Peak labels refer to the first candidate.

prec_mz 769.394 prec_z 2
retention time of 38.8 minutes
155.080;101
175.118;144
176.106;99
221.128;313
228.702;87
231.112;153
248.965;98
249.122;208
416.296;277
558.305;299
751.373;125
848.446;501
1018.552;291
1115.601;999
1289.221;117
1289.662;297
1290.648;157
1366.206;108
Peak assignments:
175.118  y1
416.296  y3
848.446  y7
1018.552  y9
1115.601  y10
558.305  y10^2
1289.662  y12
249.122  b2
231.112  b2-18
221.128  a2
155.080  internal PG
Candidate: FTSSPGLSTEDLKR [fairly high]
Theoretical neutral mass: 1536.7784 Da | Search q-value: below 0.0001 | Protein: Peripheral plasma membrane protein CASK (CASK, O14936) | Protein's organism: Homo sapiens | Residues whose order the peaks leave open: F1-T2, G6-L7, S8-D11, L12-K13

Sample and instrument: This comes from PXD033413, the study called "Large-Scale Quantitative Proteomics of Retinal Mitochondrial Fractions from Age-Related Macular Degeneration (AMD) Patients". Sample from Homo sapiens. Experimental condition: material: retinal pigment epithelium, organelle-enriched fraction; clinical group: no AMD (Minnesota Grading System stage 1). Protease for the digest: trypsin. Measurements were performed with Orbitrap Fusion Lumos as the instrument.